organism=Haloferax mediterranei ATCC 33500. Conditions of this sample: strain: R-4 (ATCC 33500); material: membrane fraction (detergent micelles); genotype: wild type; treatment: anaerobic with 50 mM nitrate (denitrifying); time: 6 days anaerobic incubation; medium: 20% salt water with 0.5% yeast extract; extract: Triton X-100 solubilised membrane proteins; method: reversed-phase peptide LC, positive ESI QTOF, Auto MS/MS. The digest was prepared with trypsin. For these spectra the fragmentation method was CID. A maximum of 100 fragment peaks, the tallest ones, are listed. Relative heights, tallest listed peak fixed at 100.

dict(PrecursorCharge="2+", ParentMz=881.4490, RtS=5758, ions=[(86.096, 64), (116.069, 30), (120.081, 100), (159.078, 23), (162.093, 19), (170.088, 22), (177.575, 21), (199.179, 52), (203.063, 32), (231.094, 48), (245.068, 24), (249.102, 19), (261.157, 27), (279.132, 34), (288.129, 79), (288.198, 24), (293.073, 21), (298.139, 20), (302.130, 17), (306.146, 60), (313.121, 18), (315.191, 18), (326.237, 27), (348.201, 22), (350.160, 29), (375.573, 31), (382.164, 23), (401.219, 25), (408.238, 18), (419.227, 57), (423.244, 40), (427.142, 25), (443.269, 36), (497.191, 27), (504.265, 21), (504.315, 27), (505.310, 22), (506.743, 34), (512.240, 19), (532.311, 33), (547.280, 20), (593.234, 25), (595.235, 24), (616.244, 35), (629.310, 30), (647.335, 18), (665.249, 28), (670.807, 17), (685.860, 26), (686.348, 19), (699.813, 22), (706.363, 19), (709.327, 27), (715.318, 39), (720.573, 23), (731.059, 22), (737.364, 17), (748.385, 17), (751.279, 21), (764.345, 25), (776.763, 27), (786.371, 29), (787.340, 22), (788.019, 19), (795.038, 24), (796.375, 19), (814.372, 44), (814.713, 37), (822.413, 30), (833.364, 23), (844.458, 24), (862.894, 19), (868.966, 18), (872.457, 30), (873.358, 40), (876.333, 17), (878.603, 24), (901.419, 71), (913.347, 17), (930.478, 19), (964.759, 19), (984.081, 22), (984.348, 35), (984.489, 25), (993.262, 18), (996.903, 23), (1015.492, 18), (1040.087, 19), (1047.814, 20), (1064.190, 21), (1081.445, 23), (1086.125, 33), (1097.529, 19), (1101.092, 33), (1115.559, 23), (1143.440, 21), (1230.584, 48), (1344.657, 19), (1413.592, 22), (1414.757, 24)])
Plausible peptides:
  ASFLLDTLSVVHETET - secure
PTMs: none; Molecular formula: C78H124N18O28; Calculated monoisotopic mass: 1760.8832 Da; Explained intensity: 30%; Cleavages seen: 9 of 15; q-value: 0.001; Species: Haloferax mediterranei; Precursor neutral mass: 1760.883 Da
Peaks accounted for: 120.081 immonium F, 288.129 b3-H2O, 901.419 y8, 86.096 immonium L/I, 306.146 b3, 419.227 b4, 1230.584 y11, 231.094 y2-H2O, 715.318 y6, 532.311 b5, 872.457 precursor-H2O^2, 350.160 y3, 504.315 a5, 401.219 b4-H2O, 159.078 b2, 1115.559 y10, 796.375 y7-H2O, 930.478 b9-H2O, 1097.529 y10-H2O, 647.335 b6, 748.385 b7